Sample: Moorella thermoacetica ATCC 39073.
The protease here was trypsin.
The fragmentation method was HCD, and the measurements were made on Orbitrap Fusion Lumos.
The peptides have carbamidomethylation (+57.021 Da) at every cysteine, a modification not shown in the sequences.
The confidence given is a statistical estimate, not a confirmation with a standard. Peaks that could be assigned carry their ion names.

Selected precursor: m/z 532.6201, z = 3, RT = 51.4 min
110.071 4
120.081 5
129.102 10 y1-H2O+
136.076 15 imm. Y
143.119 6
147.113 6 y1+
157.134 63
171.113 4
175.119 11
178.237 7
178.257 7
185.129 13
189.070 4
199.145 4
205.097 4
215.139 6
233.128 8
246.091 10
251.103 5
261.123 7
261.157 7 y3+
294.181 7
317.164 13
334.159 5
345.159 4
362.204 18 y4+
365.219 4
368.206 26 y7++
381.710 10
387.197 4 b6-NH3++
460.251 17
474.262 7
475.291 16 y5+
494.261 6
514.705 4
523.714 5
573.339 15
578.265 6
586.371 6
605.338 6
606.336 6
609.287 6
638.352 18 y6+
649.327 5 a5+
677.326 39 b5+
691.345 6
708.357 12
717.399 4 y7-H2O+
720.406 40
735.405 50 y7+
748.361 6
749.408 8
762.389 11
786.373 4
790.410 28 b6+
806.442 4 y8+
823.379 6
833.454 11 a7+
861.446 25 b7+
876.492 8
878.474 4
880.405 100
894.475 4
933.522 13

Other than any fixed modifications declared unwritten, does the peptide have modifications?
No modifications to list.

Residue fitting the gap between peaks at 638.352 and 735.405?
The two peaks differ by 97.053; this matches proline (P), residue mass 97.053.

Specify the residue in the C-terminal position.
Lysine, i.e. K.

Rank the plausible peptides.
VYREEIAPYLTGGK
Chance of being right: 0.99

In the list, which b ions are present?
b5, b6 and b7.

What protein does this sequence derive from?
Ketol-acid reductoisomerase (NADP(+)) (ilvC, Q2RIS6), residues 89 to 102 (not unique: other genes encoding it, 1).

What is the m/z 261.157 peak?
Identity of m/z 261.157: y3+ - the last 3 residues (GGK), charge 1+.